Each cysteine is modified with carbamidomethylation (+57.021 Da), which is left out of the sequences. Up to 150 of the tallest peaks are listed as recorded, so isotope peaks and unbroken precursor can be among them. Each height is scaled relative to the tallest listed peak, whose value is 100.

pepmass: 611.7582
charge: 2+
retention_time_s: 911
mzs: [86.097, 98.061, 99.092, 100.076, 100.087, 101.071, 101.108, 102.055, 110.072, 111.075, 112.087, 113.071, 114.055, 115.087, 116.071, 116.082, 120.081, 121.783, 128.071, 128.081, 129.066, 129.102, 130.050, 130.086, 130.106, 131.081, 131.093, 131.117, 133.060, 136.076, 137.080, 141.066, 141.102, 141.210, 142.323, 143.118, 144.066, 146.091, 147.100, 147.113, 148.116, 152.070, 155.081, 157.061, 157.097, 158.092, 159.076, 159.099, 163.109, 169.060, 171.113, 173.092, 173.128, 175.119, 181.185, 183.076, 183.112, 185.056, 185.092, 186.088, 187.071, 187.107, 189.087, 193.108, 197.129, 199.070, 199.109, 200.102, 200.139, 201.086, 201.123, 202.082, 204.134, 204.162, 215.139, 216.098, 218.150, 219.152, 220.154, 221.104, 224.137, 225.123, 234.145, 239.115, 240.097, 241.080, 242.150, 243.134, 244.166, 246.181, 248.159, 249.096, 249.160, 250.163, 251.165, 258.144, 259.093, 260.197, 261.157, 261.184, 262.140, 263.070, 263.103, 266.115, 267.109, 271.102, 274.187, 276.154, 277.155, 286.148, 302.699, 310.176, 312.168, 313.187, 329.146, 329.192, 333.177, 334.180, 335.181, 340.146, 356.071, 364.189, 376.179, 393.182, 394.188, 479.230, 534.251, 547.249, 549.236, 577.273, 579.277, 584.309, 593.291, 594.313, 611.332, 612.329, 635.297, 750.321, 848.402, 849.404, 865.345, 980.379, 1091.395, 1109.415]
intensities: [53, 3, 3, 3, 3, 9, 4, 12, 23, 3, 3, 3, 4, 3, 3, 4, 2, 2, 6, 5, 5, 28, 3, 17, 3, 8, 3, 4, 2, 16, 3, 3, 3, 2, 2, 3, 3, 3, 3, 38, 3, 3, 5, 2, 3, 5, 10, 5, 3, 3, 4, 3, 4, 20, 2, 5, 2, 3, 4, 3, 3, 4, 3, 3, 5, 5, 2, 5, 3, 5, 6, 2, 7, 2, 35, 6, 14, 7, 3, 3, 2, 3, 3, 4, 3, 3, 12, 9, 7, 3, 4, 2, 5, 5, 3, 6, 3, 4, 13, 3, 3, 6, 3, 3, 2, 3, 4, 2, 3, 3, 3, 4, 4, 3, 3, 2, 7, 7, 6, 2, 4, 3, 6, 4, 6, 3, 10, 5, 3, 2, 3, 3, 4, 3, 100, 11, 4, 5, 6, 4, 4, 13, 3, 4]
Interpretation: LEDDDTGTDGGK
Conf.: 99%
Modified residues: none
Monoisotopic mass: 1221.4997 Da
Share of listed intensity explained: 31%
Backbone bonds with an ion: 10 of 11
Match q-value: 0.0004
From protein: Probable DNA-directed RNA polymerases I, II, and III subunit RPABC3 (rpb-8, Q19826)
Location: 98-109
Organism: Caenorhabditis elegans
Neutral mass: 1221.502 Da
Order not shown by the fragments: G7-T8
Ions assigned:
imm L/I 86.097
y1 147.113
a2 215.139
y1-H2O 129.102
y1-NH3 130.086
y3 261.157
y10 980.379
imm E 102.055
y6 534.251
b2 243.134
y2 204.134
y4 376.179
y8 750.321
y2-NH3 187.107
y7 635.297
y9 865.345
imm K 101.108
y11 1109.415
y11-H2O 1091.395
y1 iso1 148.116
y1-H2O iso1 130.106
b2-H2O 225.123
b3-H2O 340.146

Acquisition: Organisms in this study: Caenorhabditis elegans and Homo sapiens. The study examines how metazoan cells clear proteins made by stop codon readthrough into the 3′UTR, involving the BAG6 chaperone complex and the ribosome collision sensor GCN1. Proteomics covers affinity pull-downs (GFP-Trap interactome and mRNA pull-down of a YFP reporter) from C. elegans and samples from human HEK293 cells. The digesting enzyme was trypsin. MS/MS on Q Exactive HF, fragmentation by HCD.